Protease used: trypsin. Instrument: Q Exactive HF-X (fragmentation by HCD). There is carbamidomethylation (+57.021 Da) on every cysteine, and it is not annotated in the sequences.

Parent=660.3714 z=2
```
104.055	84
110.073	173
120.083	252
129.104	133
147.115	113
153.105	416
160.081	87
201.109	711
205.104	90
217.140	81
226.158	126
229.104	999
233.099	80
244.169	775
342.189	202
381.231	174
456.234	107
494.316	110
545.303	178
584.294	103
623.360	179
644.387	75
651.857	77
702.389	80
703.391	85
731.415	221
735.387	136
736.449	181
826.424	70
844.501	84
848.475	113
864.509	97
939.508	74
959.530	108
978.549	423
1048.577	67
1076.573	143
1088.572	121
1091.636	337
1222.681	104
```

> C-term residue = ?
Lysine, written K.

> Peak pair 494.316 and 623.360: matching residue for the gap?
The peaks are 129.044 apart, matching glutamate (E) with residue mass 129.043.

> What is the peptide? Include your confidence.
{"PMINQIELHPK": "confident"}

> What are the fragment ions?
229.10 → b2
244.17 → y2
201.11 → a2
978.55 → y8
1091.64 → y9
342.19 → b3
736.45 → y6
623.36 → y5
381.23 → y3
110.07 → imm. H
1076.57 → b9
129.10 → y1-H2O
226.16 → y2-H2O
147.12 → y1
494.32 → y4
456.23 → b4
1222.68 → y10
584.29 → b5
864.51 → y7
104.06 → imm. M
651.86 → precursor-NH3 2+
939.51 → b8
826.42 → b7
1048.58 → a9

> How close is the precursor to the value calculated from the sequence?
Expected m/z 660.3606; deviation +16.3 ppm.

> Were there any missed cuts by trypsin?
None were missed.